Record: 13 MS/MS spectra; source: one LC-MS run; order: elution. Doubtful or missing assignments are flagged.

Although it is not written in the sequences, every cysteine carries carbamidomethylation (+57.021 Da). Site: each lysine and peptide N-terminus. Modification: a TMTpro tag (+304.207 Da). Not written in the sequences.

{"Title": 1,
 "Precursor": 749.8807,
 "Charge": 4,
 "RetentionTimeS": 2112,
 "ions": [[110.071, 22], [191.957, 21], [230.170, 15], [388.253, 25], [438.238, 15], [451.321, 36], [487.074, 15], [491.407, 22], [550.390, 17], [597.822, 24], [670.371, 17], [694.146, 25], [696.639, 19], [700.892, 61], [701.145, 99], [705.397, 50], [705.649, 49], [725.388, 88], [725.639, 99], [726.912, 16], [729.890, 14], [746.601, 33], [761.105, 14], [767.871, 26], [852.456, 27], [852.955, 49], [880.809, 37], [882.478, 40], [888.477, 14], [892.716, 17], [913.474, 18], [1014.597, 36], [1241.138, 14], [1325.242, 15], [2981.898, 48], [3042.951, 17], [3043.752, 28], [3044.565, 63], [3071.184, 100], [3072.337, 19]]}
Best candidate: SKEEQELHDIHS[Phospho]T[Phospho]RSK 0.40; alternatively SKEEQELHDIHS[Phospho]TRS[Phospho]K 0.40; alternatively SKEEQELHDIHST[Phospho]RS[Phospho]K 0.05
Positional isomers that this scan does not fully resolve.
Protein's organism: Mus musculus
Marked peaks, taking the likeliest candidate: y1+ 451.321, y4++ 438.238, b6++ 670.371, b7++ 726.912, b9++ 852.955, y7-H3PO4++ 597.822, prec-H3PO4++++ 725.388, immonium H 110.071, prec-H3PO4++++ isotope 725.639

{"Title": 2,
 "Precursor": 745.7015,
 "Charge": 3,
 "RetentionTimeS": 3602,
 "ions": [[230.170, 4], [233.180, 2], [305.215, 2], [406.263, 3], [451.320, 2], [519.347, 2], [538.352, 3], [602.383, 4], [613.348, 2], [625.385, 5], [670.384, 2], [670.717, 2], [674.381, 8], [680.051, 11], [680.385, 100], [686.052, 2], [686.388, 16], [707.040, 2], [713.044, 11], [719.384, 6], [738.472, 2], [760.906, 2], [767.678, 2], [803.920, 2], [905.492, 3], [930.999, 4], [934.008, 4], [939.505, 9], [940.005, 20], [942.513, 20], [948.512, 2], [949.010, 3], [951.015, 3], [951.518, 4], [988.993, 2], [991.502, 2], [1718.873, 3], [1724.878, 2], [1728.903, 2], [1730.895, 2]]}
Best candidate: TLT[Phospho]SGSRES[Phospho]NISSK 0.35; alternatively TLT[Phospho]SGS[Phospho]RESNISSK 0.30; alternatively TLT[Phospho]S[Phospho]GSRESNISSK 0.25; alternatively something unlisted 0.10
Positional isomers that this scan does not fully resolve.
Protein's organism: Mus musculus
Marked peaks, taking the likeliest candidate: y1+ 451.320, y2+ 538.352, y3+ 625.385, y4+ 738.472, b1+ 406.263, b2+ 519.347, y11-H3PO4++ 719.384, b3-H3PO4+ 602.383, prec-H3PO4+++ 713.044, intact tag 305.215

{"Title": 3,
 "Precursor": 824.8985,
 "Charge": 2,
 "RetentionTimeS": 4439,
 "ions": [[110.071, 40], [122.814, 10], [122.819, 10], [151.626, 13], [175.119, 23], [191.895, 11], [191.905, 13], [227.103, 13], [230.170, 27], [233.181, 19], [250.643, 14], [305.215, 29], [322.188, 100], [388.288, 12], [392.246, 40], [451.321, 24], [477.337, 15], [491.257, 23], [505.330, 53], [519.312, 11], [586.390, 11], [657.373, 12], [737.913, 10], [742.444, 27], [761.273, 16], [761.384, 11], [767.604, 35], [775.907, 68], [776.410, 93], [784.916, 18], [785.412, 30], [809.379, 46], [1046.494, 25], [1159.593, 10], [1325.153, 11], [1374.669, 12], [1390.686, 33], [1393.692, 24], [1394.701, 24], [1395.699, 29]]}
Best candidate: SLPAS[Phospho]PSTSDFR 0.90
Modified residues: phosphorylation on S5
Molecular formula: C62[13C]7H111N16[15N]2O26P
Theoretical neutral mass: 1647.7830 Da
Matched intensity: 49%
Protein's organism: Mus musculus
Marked peaks: y1+ 175.119, y2+ 322.188, y7+ 809.379, b1+ 392.246, b2+ 505.330, y10-H3PO4+ 1046.494, b5-H3PO4+ 742.444, a2+ 477.337, prec-H3PO4++ 775.907, intact tag 305.215, prec-H3PO4++ isotope 776.410

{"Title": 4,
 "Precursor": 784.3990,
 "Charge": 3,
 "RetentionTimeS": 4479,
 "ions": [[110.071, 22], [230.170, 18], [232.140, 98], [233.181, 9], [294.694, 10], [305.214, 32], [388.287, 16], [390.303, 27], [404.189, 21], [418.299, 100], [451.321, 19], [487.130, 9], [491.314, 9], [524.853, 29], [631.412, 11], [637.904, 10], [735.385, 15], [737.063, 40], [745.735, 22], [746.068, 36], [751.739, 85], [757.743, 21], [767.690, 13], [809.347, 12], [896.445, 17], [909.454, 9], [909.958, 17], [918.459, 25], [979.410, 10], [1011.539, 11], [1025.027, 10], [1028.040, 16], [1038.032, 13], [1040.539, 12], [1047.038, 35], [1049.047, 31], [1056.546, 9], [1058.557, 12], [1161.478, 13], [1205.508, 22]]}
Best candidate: LPTKPETS[Phospho]FEEGDGR 0.70; alternatively LPTKPET[Phospho]SFEEGDGR 0.20
Positional isomers that this scan does not fully resolve.
Protein's organism: Mus musculus
Marked peaks, taking the likeliest candidate: y2+ 232.140, y4+ 404.189, y7+ 809.347, b1+ 418.299, b4++ 524.853, b6++ 637.904, y9-H3PO4+ 979.410, y11-H3PO4+ 1205.508, y14-H3PO4++ 918.459, b13-H3PO4++ 1011.539, a1+ 390.303, prec-H3PO4+++ 751.739, internal-PTK 631.412, intact tag 305.214

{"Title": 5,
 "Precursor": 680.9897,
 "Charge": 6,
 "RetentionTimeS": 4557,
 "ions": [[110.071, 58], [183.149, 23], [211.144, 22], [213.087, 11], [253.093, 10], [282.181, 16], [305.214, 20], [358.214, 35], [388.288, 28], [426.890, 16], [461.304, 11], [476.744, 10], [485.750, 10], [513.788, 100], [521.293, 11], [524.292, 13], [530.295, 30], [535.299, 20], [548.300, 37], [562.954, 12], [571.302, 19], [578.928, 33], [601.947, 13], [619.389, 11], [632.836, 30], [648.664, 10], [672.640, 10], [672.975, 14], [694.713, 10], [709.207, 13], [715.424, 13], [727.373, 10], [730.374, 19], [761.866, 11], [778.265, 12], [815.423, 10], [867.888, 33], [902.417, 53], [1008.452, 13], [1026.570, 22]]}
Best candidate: SSS[Phospho]PTSHWKPLAPDPS[Phospho]DDEHDPVDSISRPR 0.55; alternatively SS[Phospho]SPTSHWKPLAPDPS[Phospho]DDEHDPVDSISRPR 0.15; alternatively S[Phospho]SSPTSHWKPLAPDPS[Phospho]DDEHDPVDSISRPR 0.15; alternatively something unlisted 0.15
Positional isomers that this scan does not fully resolve.
Protein's organism: Mus musculus
Marked peaks, taking the likeliest candidate: y6+ 715.424, y6++ 358.214, y9+ 1026.570, y9++ 513.788, y10++ 571.302, y11+++ 426.890, y13++ 761.866, b9+++ 562.954, b14+++ 727.373, y16-H3PO4++ 902.417, y18-H3PO4++ 1008.452, b3-H3PO4+ 548.300, b7-H3PO4++ 485.750, internal-PL-CO 183.149, internal-PL 211.144, internal-PD 213.087, internal-HD 253.093, internal-PLA 282.181, internal-WK 619.389, immonium H 110.071, intact tag 305.214

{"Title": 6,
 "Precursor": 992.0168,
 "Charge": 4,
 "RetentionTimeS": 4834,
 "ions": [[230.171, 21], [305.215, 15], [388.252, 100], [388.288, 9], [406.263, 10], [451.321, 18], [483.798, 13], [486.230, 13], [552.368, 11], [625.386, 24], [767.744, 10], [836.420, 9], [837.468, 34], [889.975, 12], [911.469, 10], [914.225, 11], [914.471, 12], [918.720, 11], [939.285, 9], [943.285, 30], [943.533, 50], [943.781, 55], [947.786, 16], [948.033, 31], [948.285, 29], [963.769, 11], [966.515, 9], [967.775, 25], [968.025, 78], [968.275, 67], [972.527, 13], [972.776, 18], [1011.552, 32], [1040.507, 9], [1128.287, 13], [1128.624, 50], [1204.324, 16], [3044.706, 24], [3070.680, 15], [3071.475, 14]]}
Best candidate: T[Phospho]PALS[Phospho]PQRPLTTQQPQSGTLKEPDSSK 0.80; alternatively something unlisted 0.20
Marked peaks: y1+ 451.321, y3+ 625.386, y5+ 837.468, y6+ 966.515, b1+ 486.230, b5-H3PO4+ 836.420, intact tag 305.215

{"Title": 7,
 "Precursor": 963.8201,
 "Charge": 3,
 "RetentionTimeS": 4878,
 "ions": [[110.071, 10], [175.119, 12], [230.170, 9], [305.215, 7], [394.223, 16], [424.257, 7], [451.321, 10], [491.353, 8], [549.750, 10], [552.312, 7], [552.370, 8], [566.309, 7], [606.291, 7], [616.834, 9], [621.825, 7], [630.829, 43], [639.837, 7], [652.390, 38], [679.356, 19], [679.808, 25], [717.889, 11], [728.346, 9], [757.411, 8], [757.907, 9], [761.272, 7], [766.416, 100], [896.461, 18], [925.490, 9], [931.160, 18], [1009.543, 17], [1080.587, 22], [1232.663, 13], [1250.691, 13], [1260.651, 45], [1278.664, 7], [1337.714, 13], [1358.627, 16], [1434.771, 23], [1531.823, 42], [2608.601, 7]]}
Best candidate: RQES[Phospho]GSSLEPPSGLALEDGAHVLR 0.85; alternatively something unlisted 0.15
Modified residues: phosphorylation on S4
Molecular formula: C113[13C]7H199N34[15N]2O44P
Theoretical neutral mass: 2888.4354 Da
Matched intensity: 79%
Protein's organism: Mus musculus
Marked peaks: y1+ 175.119, y6+ 652.390, y8+ 896.461, y9+ 1009.543, y10+ 1080.587, y12+ 1250.691, y13+ 1337.714, y14+ 1434.771, y14++ 717.889, y15+ 1531.823, y15++ 766.416, b9+ 1358.627, b10++ 728.346, y15-H2O++ 757.411, y15-NH3++ 757.907, b4-H3PO4++ 394.223, b7-H2O++ 549.750, b8-H3PO4++ 566.309, b8-H2O++ 606.291, b9-H3PO4+ 1260.651, b9-H3PO4++ 630.829, b10-H3PO4++ 679.356, prec-H3PO4+++ 931.160, immonium H 110.071, intact tag 305.215

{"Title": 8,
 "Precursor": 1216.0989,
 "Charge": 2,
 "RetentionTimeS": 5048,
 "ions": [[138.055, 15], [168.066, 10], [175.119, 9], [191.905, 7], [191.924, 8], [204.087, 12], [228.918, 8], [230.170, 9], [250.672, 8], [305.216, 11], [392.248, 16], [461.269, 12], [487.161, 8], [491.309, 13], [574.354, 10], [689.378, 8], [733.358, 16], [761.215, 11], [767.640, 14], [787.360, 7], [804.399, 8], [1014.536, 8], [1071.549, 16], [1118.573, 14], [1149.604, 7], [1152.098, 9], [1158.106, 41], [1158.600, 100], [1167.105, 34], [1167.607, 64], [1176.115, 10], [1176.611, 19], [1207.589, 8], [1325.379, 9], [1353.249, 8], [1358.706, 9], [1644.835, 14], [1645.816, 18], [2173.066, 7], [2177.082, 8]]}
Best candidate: SS[Phospho]IDSQASLSGPLAGSAAGSGAR 0.95
Modified residues: phosphorylation on S2
Molecular formula: C90[13C]7H165N28[15N]2O40P
Theoretical neutral mass: 2430.1713 Da
Matched intensity: 56%
Protein's organism: Mus musculus
Marked peaks: y1+ 175.119, y9+ 733.358, y10+ 804.399, y12+ 1014.536, y13+ 1071.549, y14+ 1158.600, y16+ 1358.706, y19+ 1644.835, b1+ 392.248, b4+ 787.360, b2-H3PO4+ 461.269, b3-H3PO4+ 574.354, b4-H3PO4+ 689.378, prec-H3PO4++ 1167.105, prec-NH3++ 1207.589, intact tag 305.216, prec-H3PO4++ isotope 1167.607

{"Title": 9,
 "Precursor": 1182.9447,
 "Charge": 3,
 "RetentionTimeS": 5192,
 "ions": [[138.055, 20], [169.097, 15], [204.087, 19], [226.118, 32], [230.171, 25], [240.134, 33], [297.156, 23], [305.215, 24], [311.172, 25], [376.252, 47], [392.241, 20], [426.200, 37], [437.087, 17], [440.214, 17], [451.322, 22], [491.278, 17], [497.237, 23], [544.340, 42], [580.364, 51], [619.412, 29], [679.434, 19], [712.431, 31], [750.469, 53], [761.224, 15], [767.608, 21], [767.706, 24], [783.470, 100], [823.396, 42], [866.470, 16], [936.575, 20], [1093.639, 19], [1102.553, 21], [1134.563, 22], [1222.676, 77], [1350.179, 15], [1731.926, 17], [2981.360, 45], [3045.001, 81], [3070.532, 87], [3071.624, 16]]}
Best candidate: APAPAAPAAAEPQAEAPAAAASS[Phospho]EQSVAVKE 0.45; alternatively APAPAAPAAAEPQAEAPAAAAS[Phospho]SEQSVAVKE 0.45; alternatively something unlisted 0.10
Positional isomers that this scan does not fully resolve.
Protein's organism: Mus musculus
Marked peaks, taking the likeliest candidate: y2+ 580.364, y3+ 679.434, y4+ 750.469, y6+ 936.575, b1+ 376.252, b3+ 544.340, b5+ 712.431, b6+ 783.470, b10+ 1093.639, b11+ 1222.676, internal-APA 240.134, internal-PQA 297.156, internal-APAA 311.172, internal-AEPQ 426.200, internal-PAAAE 440.214, internal-PQAEA 497.237, intact tag 305.215

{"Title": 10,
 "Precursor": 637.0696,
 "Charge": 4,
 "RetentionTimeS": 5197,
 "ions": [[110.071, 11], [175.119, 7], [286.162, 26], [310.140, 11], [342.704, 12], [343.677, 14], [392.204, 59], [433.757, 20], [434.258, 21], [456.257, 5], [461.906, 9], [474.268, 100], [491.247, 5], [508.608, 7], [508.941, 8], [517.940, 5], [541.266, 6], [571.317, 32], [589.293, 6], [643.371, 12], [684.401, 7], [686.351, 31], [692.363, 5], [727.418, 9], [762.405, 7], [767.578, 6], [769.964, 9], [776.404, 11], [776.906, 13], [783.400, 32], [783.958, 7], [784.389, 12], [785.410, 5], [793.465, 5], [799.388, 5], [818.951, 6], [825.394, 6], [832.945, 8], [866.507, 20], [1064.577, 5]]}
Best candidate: EHLLS[Phospho]PPRS[Phospho]PALPPDPTTR 0.99
Modified residues: phosphorylation on S5 and phosphorylation on S9
Molecular formula: C100[13C]7H176N28[15N]2O37P2
Theoretical neutral mass: 2544.2463 Da
Matched intensity: 79%
Protein's organism: Mus musculus
Marked peaks: y1+ 175.119, y4+ 474.268, y5+ 589.293, y6+ 686.351, y6++ 343.677, y7+ 783.400, y7++ 392.204, y10+ 1064.577, b1+ 434.258, b2+ 571.317, b2++ 286.162, b3+ 684.401, b3++ 342.704, b11++ 825.394, y4-H2O+ 456.257, b5-H3PO4+ 866.507, b5-H3PO4++ 433.757, b9-H3PO4++ 692.363, b11-H3PO4++ 776.404, b12-H3PO4++ 832.945, internal-PPD 310.140, immonium H 110.071, b11-H3PO4++ isotope 776.906

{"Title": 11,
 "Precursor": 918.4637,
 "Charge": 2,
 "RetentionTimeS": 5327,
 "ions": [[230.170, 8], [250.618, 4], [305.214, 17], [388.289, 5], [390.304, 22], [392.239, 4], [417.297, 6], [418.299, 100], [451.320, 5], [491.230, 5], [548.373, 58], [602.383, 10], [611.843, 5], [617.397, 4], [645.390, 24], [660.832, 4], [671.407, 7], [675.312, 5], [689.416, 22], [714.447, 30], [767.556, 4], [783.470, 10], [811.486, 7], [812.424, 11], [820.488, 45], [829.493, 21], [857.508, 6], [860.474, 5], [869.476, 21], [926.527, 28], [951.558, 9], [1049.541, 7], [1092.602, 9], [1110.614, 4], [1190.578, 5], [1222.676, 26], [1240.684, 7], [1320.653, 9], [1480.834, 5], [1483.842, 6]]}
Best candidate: LPSSPAS[Phospho]PS[Phospho]PK 0.99
Modified residues: phosphorylation on S7 and phosphorylation on S9
Molecular formula: C63[13C]14H130N14[15N]4O28P2
Theoretical neutral mass: 1834.9128 Da
Matched intensity: 62%
Protein's organism: Mus musculus
Marked peaks: y1+ 451.320, y2+ 548.373, y4+ 812.424, b1+ 418.299, b3+ 602.383, b4+ 689.416, b6+ 857.508, y3-H3PO4+ 617.397, y4-H3PO4+ 714.447, y7-H3PO4+ 1049.541, y10-H3PO4+ 1320.653, y10-H3PO4++ 660.832, b4-H2O+ 671.407, b7-H3PO4+ 926.527, b9-H3PO4+ 1190.578, a1+ 390.304, prec-H3PO4++ 869.476, intact tag 305.214

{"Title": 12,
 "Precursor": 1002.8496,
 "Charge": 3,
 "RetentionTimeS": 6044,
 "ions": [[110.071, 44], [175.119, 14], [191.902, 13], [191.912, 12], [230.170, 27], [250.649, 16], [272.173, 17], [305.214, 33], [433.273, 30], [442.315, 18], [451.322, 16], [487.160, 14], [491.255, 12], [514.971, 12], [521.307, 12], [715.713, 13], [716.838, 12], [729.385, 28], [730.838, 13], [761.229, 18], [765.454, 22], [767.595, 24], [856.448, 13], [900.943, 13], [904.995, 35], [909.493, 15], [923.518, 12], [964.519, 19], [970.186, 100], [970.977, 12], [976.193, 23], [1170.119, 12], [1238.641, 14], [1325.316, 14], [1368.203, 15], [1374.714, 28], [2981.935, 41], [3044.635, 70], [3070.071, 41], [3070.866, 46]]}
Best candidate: QHS[Phospho]YDTFVDLQKEEAALAPR 0.55; alternatively QHSYDT[Phospho]FVDLQKEEAALAPR 0.20; alternatively QHSY[Phospho]DTFVDLQKEEAALAPR 0.10
Positional isomers that this scan does not fully resolve.
Protein's organism: Mus musculus
Marked peaks, taking the likeliest candidate: y1+ 175.119, y2+ 272.173, y8+ 856.448, y11++ 765.454, b1+ 433.273, y18-H3PO4++ 1170.119, y19-H3PO4++ 1238.641, prec-H3PO4+++ 970.186, immonium H 110.071, intact tag 305.214

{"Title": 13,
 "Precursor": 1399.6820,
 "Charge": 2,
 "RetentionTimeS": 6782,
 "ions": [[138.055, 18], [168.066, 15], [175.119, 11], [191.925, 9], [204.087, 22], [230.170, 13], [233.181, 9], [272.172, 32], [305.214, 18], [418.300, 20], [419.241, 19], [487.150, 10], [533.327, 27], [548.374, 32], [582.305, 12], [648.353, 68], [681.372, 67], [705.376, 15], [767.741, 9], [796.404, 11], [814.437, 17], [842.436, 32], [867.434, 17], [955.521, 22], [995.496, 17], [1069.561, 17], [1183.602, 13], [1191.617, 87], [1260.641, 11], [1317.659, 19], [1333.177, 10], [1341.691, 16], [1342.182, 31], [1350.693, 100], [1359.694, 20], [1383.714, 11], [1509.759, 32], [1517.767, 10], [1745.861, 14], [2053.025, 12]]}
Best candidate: LDDGHLNNSLGS[Phospho]PVQADVYFPR 0.99
Modified residues: phosphorylation on S12
Molecular formula: C114[13C]7H186N31[15N]2O41P
Theoretical neutral mass: 2797.3397 Da
Matched intensity: 78%
Marked peaks: y1+ 175.119, y2+ 272.172, y3+ 419.241, y4+ 582.305, y5+ 681.372, y6+ 796.404, y7+ 867.434, y8+ 995.496, y10+ 1191.617, b1+ 418.300, b2+ 533.327, b3+ 648.353, b4+ 705.376, b5+ 842.436, b6+ 955.521, b7+ 1069.561, b8+ 1183.602, b10+ 1383.714, y11-H3PO4+ 1260.641, y12-H3PO4+ 1317.659, y14-H3PO4+ 1517.767, y16-H3PO4+ 1745.861, y19-H3PO4+ 2053.025, b12-H3PO4+ 1509.759, a5+ 814.437, prec-H3PO4++ 1350.693, intact tag 305.214

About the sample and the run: The material is from Mus musculus. The sample: material: whole brain; time: postnatal day 21; extract: phosphopeptide immunoaffinity enrichment. Cleavage enzyme: trypsin. Note that the data were acquired on Orbitrap Fusion with HCD fragmentation.